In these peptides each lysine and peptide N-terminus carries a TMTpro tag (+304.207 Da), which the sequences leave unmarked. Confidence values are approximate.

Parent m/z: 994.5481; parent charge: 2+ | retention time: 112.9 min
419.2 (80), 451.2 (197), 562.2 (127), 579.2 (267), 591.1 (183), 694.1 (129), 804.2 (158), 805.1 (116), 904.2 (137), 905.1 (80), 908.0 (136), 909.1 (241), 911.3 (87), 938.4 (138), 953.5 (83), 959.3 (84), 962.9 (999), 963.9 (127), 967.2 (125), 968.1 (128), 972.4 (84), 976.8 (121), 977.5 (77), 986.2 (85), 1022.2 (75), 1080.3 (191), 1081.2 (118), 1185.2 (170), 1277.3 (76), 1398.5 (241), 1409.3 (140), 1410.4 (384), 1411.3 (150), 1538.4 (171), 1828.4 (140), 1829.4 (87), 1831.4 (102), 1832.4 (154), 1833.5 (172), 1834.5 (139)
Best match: NGDNVYLTIDQK
How sure: high
Also possible: none in contention
Modified residues: only the fixed ones
Calculated monoisotopic mass: 1987.0872 Da
Precursor error: -2.8 ppm
Intensity explained: 28%
Cleavages seen: 8 of 11
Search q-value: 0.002
Stretches of unproven order: G2-D3, N4-V5, T8-I9
Peak labels:
* 451.2 = y1
* 579.2 = y2
* 694.1 = y3
* 419.2 = b1
* 591.1 = b3
* 804.2 = b5
* 967.2 = b6
* 1080.3 = b7
* 1409.3 = b10
* 562.2 = y2-NH3
* 1277.3 = b9-NH3
* 1081.2 = b7 isotope

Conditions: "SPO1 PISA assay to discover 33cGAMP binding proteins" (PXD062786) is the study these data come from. Sample organism: Bacillus phage SPO1. Experimental condition: material: phage-infected cell lysate; extract: soluble protein after heat treatment (PISA); multiplexed conditions: buffer control, 3′3′-cGAMP 200 µM, 3′3′-cGG 200 µM; heat gradient 48–58 °C. Proteins were cut into peptides with trypsin. Spectra from Orbitrap Eclipse, fragmentation method CID. Fragments were measured at unit resolution, so match them within 0.5 m/z.